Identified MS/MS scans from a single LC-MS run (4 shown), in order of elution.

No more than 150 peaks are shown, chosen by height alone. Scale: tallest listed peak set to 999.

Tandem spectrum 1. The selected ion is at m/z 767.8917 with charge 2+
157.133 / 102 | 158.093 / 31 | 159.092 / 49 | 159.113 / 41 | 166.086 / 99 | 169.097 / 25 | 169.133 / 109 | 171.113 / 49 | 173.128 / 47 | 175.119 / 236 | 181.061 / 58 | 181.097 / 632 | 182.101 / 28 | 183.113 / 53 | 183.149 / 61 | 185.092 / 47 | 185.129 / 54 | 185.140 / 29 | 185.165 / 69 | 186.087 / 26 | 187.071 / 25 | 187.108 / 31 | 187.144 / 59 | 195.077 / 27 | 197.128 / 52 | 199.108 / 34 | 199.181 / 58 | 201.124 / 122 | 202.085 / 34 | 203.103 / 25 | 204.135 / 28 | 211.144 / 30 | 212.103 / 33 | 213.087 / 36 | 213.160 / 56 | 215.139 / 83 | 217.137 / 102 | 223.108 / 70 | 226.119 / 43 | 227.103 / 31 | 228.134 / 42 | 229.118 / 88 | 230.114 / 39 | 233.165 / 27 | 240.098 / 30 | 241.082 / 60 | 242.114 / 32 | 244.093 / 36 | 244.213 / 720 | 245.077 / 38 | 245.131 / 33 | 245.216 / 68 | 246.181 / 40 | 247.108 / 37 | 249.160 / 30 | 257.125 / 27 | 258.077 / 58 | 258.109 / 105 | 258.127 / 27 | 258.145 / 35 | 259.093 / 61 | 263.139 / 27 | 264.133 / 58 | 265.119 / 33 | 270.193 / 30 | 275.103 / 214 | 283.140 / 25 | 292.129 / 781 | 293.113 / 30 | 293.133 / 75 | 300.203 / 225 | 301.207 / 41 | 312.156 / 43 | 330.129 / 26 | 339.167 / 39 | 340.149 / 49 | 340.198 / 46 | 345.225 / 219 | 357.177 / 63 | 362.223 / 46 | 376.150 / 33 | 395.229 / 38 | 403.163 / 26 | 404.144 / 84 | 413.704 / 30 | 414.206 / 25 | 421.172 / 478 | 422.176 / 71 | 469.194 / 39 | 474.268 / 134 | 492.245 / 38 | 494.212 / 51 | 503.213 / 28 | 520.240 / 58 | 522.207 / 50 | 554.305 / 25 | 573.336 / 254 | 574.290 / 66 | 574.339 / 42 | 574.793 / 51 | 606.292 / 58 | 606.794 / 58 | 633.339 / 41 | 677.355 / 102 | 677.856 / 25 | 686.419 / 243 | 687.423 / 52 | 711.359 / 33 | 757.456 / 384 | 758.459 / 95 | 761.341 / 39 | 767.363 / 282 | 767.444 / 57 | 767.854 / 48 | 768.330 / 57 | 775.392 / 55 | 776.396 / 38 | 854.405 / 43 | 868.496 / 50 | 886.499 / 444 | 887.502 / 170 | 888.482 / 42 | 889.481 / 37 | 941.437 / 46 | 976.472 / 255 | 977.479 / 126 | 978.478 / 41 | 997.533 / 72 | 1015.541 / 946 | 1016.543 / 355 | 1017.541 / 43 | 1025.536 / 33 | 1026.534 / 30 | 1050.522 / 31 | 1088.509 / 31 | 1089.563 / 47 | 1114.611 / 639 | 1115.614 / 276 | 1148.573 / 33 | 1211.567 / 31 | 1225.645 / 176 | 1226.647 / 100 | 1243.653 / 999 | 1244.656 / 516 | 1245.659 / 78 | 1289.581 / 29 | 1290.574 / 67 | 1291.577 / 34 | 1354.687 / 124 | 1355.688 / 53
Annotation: y1 at 175.119, y3 at 345.225, y4 at 474.268, y5 at 573.336, y6 at 686.419, y7 at 757.456, y8 at 886.499, y9 at 1015.541, y10 at 1114.611, y11 at 1243.653, b2 at 292.129, b3 at 421.172, b4 at 520.240, y1-NH3 at 158.093, y2-H2O at 270.193, y8-H2O at 868.496, y9-H2O at 997.533, y11-H2O at 1225.645, y12-NH3 at 1354.687, y12-H2O++ at 677.355, b2-NH3 at 275.103, b3-H2O at 403.163, b3-NH3 at 404.144, b4-NH3 at 503.213, a2 at 264.133, a4 at 492.245, int. AI-CO at 157.133, int. GI at 171.113, int. AI at 185.129, int. IV-CO at 185.165, int. EG at 187.071, int. EV-CO at 201.124, int. IV at 213.160, int. EV at 229.118, int. QE-CO at 230.114, int. QE-H2O at 240.098, int. EE-H2O at 241.082, int. QE at 258.109, int. EE at 259.093, int. EEA at 330.129, int. QEV-H2O at 339.167, int. QEV at 357.177, b2 iso1 at 293.133, b3 iso1 at 422.176, y5 iso1 at 574.339, y12-H2O++ iso1 at 677.856, y6 iso1 at 687.423, y7 iso1 at 758.459, y8 iso1 at 887.502, y9 iso1 at 1016.543, y9 iso2 at 1017.541, y10 iso1 at 1115.614, y11-H2O iso1 at 1226.647, y11 iso1 at 1244.656, y11 iso2 at 1245.659, y12-NH3 iso1 at 1355.688
First choice: YQEVEEAIVEGIR [high]
Likely co-fragmented peptide: IMNSFSC[Carbamidomethyl]GTEFLK (2+, m/z 767.36): b2 at 245.131, y7 at 854.405, y8 at 941.437, y9 at 1088.509, y11 at 1289.581

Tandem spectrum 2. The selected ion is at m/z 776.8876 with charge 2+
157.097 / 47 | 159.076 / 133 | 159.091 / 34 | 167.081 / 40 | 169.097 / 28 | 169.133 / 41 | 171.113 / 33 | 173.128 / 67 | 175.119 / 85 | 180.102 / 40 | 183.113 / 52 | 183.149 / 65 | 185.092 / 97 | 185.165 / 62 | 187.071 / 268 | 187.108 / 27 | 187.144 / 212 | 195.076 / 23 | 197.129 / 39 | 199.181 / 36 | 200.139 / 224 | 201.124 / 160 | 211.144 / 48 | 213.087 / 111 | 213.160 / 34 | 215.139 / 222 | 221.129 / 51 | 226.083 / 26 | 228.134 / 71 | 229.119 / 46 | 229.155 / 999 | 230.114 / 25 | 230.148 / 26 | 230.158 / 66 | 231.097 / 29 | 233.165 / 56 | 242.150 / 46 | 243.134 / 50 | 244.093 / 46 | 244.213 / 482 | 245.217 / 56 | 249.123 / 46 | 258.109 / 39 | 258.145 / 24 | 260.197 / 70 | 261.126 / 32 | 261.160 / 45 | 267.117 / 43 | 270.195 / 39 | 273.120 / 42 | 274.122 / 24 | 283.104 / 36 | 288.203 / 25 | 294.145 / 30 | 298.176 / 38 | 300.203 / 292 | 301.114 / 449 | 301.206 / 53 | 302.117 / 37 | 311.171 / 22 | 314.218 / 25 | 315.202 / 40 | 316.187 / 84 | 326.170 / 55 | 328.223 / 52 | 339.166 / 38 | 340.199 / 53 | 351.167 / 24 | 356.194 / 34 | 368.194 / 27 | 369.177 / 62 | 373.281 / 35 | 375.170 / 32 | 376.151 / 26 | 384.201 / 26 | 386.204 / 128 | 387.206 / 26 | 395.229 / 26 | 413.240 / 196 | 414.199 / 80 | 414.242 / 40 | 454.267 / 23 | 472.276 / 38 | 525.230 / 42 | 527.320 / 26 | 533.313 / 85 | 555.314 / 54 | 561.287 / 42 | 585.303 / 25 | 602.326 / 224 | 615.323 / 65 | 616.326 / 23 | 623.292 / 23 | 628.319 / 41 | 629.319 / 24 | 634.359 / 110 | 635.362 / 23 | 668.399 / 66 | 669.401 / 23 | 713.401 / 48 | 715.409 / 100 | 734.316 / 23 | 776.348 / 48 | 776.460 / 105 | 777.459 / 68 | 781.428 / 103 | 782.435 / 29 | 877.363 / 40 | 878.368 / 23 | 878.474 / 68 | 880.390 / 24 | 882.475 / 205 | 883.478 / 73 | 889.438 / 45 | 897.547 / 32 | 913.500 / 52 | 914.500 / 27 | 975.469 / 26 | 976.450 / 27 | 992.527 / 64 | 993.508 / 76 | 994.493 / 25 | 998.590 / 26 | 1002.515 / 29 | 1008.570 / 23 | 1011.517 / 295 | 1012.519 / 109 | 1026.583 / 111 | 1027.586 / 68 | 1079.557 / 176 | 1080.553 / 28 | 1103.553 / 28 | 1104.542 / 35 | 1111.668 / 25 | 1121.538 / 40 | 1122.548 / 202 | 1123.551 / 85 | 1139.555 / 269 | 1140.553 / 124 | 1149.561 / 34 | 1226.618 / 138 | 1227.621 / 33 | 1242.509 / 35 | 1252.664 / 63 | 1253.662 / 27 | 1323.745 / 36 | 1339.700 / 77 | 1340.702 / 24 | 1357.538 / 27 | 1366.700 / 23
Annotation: y2 at 260.197, y3 at 373.281, y4 at 533.313, y5 at 634.359, y6 at 781.428, y7 at 882.475, y8 at 1011.517, y10 at 1252.664, y11 at 1366.700, b2 at 187.071, b3 at 301.114, b4 at 414.199, y8-H2O at 993.508, y8-NH3 at 994.493, y9-NH3 at 1122.548, y9-H2O++ at 561.287, b3-H2O at 283.104, b5-NH3 at 525.230, a2 at 159.076, a3 at 273.120, a4 at 386.204, int. NIQ at 356.194, int. TC[Carbamidomethyl]L at 375.170, int. C[Carbamidomethyl]LI at 387.206, b3 iso1 at 302.117, y5 iso1 at 635.362, y6 iso1 at 782.435, y7 iso1 at 883.478, y8 iso1 at 1012.519, y9-NH3 iso1 at 1123.551, y10 iso1 at 1253.662
First choice: GENIQETFTC[Carbamidomethyl]LIK [high]

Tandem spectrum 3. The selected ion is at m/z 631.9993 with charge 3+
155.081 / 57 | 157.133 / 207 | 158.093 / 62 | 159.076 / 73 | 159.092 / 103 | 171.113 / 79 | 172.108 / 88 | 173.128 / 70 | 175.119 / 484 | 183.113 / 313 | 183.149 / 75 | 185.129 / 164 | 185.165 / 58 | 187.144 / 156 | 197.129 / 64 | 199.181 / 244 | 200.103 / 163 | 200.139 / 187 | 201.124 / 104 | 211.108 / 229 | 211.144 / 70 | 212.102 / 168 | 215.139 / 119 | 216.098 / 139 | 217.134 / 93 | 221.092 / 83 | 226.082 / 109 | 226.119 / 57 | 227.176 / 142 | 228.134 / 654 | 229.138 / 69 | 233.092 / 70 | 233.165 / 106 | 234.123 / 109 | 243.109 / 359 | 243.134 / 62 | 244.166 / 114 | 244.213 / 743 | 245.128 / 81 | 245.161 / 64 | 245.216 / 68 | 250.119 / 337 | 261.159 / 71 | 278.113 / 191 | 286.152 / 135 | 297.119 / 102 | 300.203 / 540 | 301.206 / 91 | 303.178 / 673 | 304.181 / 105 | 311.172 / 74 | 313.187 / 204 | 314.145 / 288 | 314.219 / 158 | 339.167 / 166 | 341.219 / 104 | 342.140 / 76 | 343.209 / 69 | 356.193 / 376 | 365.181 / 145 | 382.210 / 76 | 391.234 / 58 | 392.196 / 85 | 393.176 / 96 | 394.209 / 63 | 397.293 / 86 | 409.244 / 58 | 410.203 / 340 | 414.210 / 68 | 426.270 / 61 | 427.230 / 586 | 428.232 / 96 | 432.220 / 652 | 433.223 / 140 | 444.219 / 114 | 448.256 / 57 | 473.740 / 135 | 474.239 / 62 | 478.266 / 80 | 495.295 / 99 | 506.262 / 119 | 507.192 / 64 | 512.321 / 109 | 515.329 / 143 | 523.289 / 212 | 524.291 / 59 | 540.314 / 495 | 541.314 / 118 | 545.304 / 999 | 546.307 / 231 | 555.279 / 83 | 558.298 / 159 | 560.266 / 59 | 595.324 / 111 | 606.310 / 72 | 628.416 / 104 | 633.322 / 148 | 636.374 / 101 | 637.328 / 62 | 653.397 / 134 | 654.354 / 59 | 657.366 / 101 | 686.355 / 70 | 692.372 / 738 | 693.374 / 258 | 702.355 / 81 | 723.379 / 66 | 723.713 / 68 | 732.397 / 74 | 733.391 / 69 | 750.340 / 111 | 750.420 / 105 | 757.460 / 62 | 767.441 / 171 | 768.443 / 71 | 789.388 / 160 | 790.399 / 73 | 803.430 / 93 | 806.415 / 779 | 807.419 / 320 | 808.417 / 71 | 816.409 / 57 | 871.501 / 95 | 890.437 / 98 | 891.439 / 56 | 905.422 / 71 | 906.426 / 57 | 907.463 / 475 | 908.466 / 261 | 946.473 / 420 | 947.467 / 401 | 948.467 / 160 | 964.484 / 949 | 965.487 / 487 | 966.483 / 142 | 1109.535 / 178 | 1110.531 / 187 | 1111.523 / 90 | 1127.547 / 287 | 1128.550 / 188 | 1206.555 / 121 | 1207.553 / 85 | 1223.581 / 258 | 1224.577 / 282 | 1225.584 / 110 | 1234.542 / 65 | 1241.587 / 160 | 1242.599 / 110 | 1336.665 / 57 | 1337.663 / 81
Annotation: y1 at 175.119, y2 at 303.178, y3 at 432.220, y4 at 545.304, y5 at 692.372, y6 at 806.415, y7 at 907.463, y8 at 964.484, y9 at 1127.547, y10 at 1241.587, b2 at 228.134, b3 at 356.193, b4 at 427.230, b5 at 540.314, b6 at 653.397, b7 at 767.441, y1-NH3 at 158.093, y2-NH3 at 286.152, y3-H2O at 414.210, y6-NH3 at 789.388, y7-NH3 at 890.437, y8-H2O at 946.473, y8-H2O++ at 473.740, y9-H2O at 1109.535, y9-NH3 at 1110.531, y10-H2O at 1223.581, y11-H2O at 1336.665, b2-NH3 at 211.108, b3-NH3 at 339.167, b4-NH3 at 410.203, b5-NH3 at 523.289, b6-NH3 at 636.374, b7-NH3 at 750.420, a2 at 200.139, a5 at 512.321, int. AL-CO at 157.133, int. GT at 159.076, int. QA-CO at 172.108, int. AL at 185.129, int. LI-CO at 199.181, int. QA at 200.103, int. LE-CO at 215.139, int. TN at 216.098, int. YG at 221.092, int. LI at 227.176, int. FL-CO at 233.165, int. NQ at 243.109, int. LE at 243.134, int. NY-CO at 250.119, int. FL at 261.159, int. NY at 278.113, int. QAL at 313.187, int. NQA at 314.145, int. LIN at 341.219, int. QALI at 426.270, b2 iso1 at 229.138, y2 iso1 at 304.181, b4 iso1 at 428.232, y3 iso1 at 433.223, y8-H2O++ iso1 at 474.239, b5-NH3 iso1 at 524.291, b5 iso1 at 541.314, y4 iso1 at 546.307, y5 iso1 at 693.374, b7 iso1 at 768.443, y6 iso1 at 807.419, y6 iso2 at 808.417, y7-NH3 iso1 at 891.439, y7 iso1 at 908.466, y8 iso1 at 965.487, y8 iso2 at 966.483, y9 iso1 at 1128.550, y10-H2O iso1 at 1224.577, y10-H2O iso2 at 1225.584, y10 iso1 at 1242.599, y11-H2O iso1 at 1337.663
First choice: LNQALINYGTNFLEQR [high]

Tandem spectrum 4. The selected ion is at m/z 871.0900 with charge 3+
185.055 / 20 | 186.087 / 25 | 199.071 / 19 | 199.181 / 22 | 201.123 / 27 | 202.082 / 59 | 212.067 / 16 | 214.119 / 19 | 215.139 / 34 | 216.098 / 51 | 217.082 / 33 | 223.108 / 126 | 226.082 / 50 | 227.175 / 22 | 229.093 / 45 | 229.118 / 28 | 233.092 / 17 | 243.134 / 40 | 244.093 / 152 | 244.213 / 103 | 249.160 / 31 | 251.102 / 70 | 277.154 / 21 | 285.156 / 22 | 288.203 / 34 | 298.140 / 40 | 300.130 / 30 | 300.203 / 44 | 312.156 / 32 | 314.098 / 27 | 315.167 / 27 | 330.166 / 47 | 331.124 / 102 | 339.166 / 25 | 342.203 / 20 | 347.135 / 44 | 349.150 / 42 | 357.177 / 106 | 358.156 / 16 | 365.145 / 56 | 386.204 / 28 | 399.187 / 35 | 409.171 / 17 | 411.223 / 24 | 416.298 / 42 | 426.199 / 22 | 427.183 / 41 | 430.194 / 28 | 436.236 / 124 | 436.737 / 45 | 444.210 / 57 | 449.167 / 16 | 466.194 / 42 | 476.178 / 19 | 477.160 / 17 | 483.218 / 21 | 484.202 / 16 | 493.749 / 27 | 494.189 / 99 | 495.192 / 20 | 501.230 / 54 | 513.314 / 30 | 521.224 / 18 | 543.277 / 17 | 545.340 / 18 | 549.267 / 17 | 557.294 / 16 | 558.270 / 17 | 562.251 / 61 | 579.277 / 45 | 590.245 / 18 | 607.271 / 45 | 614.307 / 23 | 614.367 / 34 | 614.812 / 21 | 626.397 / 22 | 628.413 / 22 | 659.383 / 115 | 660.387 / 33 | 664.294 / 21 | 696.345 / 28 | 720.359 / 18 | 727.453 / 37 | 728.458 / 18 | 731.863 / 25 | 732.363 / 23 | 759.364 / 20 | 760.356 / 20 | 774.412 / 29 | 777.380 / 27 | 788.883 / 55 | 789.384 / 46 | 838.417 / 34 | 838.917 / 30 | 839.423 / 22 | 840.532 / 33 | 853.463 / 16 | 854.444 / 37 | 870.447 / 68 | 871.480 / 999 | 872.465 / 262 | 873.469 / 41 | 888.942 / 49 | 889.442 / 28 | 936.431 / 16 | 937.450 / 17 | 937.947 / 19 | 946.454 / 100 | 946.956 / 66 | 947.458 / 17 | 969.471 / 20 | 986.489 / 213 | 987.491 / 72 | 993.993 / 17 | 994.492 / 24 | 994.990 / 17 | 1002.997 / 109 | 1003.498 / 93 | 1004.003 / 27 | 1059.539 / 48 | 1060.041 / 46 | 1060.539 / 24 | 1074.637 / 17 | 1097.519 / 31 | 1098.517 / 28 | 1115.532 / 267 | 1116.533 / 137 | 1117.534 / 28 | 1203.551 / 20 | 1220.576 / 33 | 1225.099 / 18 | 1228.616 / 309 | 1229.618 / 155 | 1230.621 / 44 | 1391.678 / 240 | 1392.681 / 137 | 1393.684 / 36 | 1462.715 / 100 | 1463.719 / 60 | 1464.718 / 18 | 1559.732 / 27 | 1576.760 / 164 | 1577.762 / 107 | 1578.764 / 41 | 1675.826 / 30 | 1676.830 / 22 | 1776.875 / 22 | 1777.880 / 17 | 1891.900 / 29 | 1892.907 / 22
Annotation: y2 at 288.203, y3 at 416.298, y4 at 545.340, y5 at 659.383, y6 at 774.412, y7++ at 436.236, y8 at 986.489, y8++ at 493.749, y9 at 1115.532, y9++ at 558.270, y10 at 1228.616, y11 at 1391.678, y11++ at 696.345, y12 at 1462.715, y12++ at 731.863, y13 at 1576.760, y13++ at 788.883, y14 at 1675.826, y14++ at 838.417, y15 at 1776.875, y15++ at 888.942, y16 at 1891.900, y16++ at 946.454, y17++ at 1002.997, y18++ at 1059.539, b2 at 251.102, b3 at 365.145, b4 at 494.189, b5 at 607.271, b6 at 720.359, b8 at 936.431, b11 at 1220.576, y7-NH3 at 854.444, y8-NH3 at 969.471, y9-H2O at 1097.519, y9-H2O++ at 549.267, y13-NH3 at 1559.732, y16-H2O++ at 937.450, y17-H2O++ at 993.993, y17-NH3++ at 994.492, b2-H2O at 233.092, b3-H2O at 347.135, b4-H2O at 476.178, b4-NH3 at 477.160, b5-NH3 at 590.245, b11-NH3 at 1203.551, a2 at 223.108, a4 at 466.194, a5 at 579.277, int. NA at 186.087, int. DT-H2O at 199.071, int. LL-CO at 199.181, int. TV at 201.123, int. SN at 202.082, int. VN at 214.119, int. EL-CO at 215.139, int. NE-CO at 216.098, int. DT at 217.082, int. NE-H2O at 226.082, int. LL at 227.175, int. LD at 229.118, int. EL at 243.134, int. NE at 244.093, int. YL-CO at 249.160, int. YL at 277.154, int. VNA at 285.156, int. LDT-H2O at 312.156, int. TVN at 315.167, int. LDT at 330.166, int. SNE at 331.124, int. NEL-H2O at 339.166, int. LLD at 342.203, int. NAY at 349.150, int. NEL at 357.177, int. TVNA at 386.204, int. DTVN at 430.194, int. SNEL at 444.210, int. YLED at 521.224, y7++ iso1 at 436.737, b4 iso1 at 495.192, y5 iso1 at 660.387, y12++ iso1 at 732.363, y13++ iso1 at 789.384, y14++ iso1 at 838.917, y14++ iso2 at 839.423, y15++ iso1 at 889.442, y16-H2O++ iso1 at 937.947, y16++ iso1 at 946.956, y16++ iso2 at 947.458, y8 iso1 at 987.491, y17-NH3++ iso1 at 994.990, y17++ iso1 at 1003.498, y17++ iso2 at 1004.003, y18++ iso1 at 1060.041, y18++ iso2 at 1060.539, y9-H2O iso1 at 1098.517, y9 iso1 at 1116.533, y9 iso2 at 1117.534, y10 iso1 at 1229.618, y10 iso2 at 1230.621, y11 iso1 at 1392.681, y11 iso2 at 1393.684, y12 iso1 at 1463.719, y12 iso2 at 1464.718, y13 iso1 at 1577.762, y13 iso2 at 1578.764, y14 iso1 at 1676.830, y15 iso1 at 1777.880, y16 iso1 at 1892.907
First choice: YSNELLDTVNAYLEDPDNEKLR [high]

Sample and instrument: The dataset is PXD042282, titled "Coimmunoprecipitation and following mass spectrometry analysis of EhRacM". Sampled organism(s): Entamoeba histolytica HM-1:IMSS. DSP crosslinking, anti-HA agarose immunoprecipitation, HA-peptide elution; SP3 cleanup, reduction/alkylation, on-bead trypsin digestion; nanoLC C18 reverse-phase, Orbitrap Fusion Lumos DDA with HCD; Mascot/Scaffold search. Recorded for this sample: strain: HM-1:IMSS; material: trophozoites; genotype: empty vector (pEhEx-HA mock); treatment: DSP crosslinking; medium: BIS medium; extract: anti-HA co-immunoprecipitation eluate. The peptides result from digestion with trypsin. Instrument for these spectra: Orbitrap Fusion Lumos.